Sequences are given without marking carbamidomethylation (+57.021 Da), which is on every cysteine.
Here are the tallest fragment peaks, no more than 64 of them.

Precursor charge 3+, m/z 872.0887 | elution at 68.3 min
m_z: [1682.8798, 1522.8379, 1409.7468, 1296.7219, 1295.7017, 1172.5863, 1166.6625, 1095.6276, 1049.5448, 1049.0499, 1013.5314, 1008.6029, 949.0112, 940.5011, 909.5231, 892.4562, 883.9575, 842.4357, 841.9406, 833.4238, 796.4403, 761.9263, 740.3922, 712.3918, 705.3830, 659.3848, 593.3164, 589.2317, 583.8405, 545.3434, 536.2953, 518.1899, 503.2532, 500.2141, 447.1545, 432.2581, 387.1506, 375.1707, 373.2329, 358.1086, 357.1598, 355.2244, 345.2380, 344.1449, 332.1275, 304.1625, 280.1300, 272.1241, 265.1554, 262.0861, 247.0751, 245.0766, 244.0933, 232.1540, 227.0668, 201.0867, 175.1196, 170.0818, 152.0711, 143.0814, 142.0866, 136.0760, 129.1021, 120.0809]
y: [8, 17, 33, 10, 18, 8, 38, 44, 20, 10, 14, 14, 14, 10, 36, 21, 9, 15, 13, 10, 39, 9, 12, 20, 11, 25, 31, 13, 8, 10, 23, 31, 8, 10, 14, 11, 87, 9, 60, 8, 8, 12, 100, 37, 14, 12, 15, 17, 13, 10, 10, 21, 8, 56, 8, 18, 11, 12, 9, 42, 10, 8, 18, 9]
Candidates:
* (carb)-VEDMAELTCLNEASVLHNLKER - 0.99
Mods: carbamylation on the N-terminus
Elemental formula: C108H180N32O39S2
Calculated mass: 2613.2527 Da
Precursor mass error: -3.2 ppm
Share of listed intensity explained: 62%
Bond coverage: 21 of 21
Order not fixed by the main ion series: none
Matched peaks: 387.1506 -> b3+ | 1095.6276 -> y9+ | 143.0814 -> b1+ | 796.4403 -> y6+ | 1166.6625 -> y10+ | 909.5231 -> y7+ | 1409.7468 -> y12+ | 518.1899 -> b4+ | 659.3848 -> y5+ | 245.0766 -> ED internal | 892.4562 -> y15++ | 1049.5448 -> y18++ 13C | 201.0867 -> AE internal | 1295.7017 -> y11+ | 272.1241 -> b2+ | 1522.8379 -> y13+ | 842.4357 -> y14++ 13C | 332.1275 -> MAE internal | 447.1545 -> EDMA internal | 1008.6029 -> y8+ | 1013.5314 -> y17++ | 949.0112 -> y16++ | 841.9406 -> y14++ | 589.2317 -> b5+ | 304.1625 -> y2+ | 175.1196 -> y1+ | 432.2581 -> y3+ | 705.3830 -> y12++ | 1049.0499 -> y18++ | 940.5011 -> y16-NH3++ | 262.0861 -> TC internal | 247.0751 -> DM internal | 833.4238 -> y14-NH3++ | 545.3434 -> y4+ | 883.9575 -> y15-NH3++ | 375.1707 -> LTC internal | 761.9263 -> y13++ | 244.0933 -> NE internal | 227.0668 -> ED-H2O internal | 1682.8798 -> y14+ | 583.8405 -> y10++ | 357.1598 -> LTC-H2O internal

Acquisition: The sample was prepared from Homo sapiens. Experimental condition: clinical group: histologically normal; time: fetal; material: ovary; extract: basic reversed-phase peptide fractionation; method: basic reversed-phase fractionation, LTQ Orbitrap Elite; fraction: 23. The enzyme used for digestion was trypsin. Peptides were fragmented with HCD.